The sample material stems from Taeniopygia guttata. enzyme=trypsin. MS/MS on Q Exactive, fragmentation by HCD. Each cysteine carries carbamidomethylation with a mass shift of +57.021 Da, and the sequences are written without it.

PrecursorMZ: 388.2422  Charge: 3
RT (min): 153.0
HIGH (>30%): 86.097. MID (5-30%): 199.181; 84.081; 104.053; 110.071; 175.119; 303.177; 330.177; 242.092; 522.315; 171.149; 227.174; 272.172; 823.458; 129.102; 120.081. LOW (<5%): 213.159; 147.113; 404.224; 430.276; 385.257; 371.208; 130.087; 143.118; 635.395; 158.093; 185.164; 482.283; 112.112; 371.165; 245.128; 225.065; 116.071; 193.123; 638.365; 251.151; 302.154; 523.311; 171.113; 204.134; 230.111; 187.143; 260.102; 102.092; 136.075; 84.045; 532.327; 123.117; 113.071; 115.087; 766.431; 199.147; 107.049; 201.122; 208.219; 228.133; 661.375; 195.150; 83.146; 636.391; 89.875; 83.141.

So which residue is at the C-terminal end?
Arginine (R)

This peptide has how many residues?
A total of 10 residues.

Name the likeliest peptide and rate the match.
LLLGMLHLPR
P(correct): 99%

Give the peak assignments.
175.119: y1+, 272.172: y2+, 385.257: y3+, 522.315: y4+, 635.395: y5+, 766.431: y6+, 823.458: y7+, 227.174: b2+, 158.093: y1-NH3+, 199.181: a2+, 143.118: internal LG-CO, 171.113: internal LG, 251.151: internal LH, 302.154: internal LGM, 86.097: immonium L/I, 104.053: immonium M, 110.071: immonium H